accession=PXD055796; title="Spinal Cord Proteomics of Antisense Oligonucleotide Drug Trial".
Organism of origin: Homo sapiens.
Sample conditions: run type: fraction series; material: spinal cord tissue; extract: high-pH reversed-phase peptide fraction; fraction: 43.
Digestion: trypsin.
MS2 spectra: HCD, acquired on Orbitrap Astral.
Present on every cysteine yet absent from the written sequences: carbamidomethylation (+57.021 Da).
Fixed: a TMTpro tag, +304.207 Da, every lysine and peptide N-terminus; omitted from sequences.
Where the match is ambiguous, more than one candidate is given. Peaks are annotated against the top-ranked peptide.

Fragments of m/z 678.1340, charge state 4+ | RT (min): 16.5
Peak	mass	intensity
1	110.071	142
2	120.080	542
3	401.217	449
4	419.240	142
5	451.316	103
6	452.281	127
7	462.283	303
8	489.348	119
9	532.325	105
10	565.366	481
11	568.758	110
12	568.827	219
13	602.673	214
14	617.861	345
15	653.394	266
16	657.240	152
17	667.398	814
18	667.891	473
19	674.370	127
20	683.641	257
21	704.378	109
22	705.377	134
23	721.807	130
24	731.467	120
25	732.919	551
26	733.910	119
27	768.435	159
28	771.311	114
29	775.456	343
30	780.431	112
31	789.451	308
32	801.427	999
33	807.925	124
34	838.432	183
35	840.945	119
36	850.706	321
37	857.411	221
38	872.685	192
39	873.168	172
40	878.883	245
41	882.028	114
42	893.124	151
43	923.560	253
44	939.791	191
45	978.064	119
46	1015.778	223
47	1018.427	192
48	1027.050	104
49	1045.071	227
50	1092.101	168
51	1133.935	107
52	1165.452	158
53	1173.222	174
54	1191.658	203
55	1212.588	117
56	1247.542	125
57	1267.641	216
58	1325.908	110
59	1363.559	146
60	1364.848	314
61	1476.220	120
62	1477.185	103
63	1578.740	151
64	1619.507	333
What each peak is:
y3: 419.24
y4: 532.33
y6: 704.38
y7: 801.43
y7^2: 401.22
b6: 923.56
b6^2: 462.28
b9^2: 617.86
b10^2: 667.40
b11^2: 732.92
b12^2: 789.45
imm(H): 110.07
imm(F): 120.08
Peptide matches:
1. LASPIHPDVVMLIAFPGDILMR	90%
Molecular formula: C119[13C]7H206N28[15N]2O31S2 | Error: -0.5 ppm | Explained intensity: 35% | From protein: Excitatory amino acid transporter 2 (SLC1A2, P43004)